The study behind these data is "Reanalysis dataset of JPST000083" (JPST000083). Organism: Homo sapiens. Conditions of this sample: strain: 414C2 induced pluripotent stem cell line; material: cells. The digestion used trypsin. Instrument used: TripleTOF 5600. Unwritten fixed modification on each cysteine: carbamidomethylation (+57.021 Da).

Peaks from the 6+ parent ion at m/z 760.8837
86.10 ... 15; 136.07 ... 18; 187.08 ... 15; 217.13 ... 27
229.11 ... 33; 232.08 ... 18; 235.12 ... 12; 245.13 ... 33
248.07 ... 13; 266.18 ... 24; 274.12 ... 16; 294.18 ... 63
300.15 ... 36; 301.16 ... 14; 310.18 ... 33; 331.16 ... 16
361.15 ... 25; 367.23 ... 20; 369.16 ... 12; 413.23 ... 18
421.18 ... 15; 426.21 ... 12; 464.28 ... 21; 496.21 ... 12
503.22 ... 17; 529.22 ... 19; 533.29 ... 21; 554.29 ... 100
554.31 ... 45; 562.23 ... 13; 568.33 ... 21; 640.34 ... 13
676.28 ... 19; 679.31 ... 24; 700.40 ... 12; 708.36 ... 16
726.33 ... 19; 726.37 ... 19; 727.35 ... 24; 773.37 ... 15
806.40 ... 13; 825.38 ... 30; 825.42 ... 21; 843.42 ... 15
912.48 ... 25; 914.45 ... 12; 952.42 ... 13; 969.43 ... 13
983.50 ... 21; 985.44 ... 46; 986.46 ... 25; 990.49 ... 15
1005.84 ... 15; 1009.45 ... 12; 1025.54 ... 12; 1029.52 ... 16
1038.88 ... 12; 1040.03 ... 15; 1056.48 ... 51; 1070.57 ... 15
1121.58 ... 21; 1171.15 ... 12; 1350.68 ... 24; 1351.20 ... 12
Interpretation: IDALSCLYVILCNHSPQVFHPHVQALVPPVVACVGDPFYK
Confidence: 60%
Lower-ranked matches: nothing close
What each peak is: [(310.18, "y2"), (554.29, "y4"), (726.33, "y6"), (825.42, "y7"), (985.44, "y8"), (1056.48, "y9"), (229.11, "b2"), (300.15, "b3"), (413.23, "b4"), (773.37, "b7"), (1070.57, "b28(3+)"), (1040.03, "y19-NH3(2+)"), (294.18, "int VPP"), (361.15, "int LSC"), (367.23, "int PVVA"), (464.28, "int PPVVA"), (86.10, "L/I immonium"), (136.07, "Y immonium")]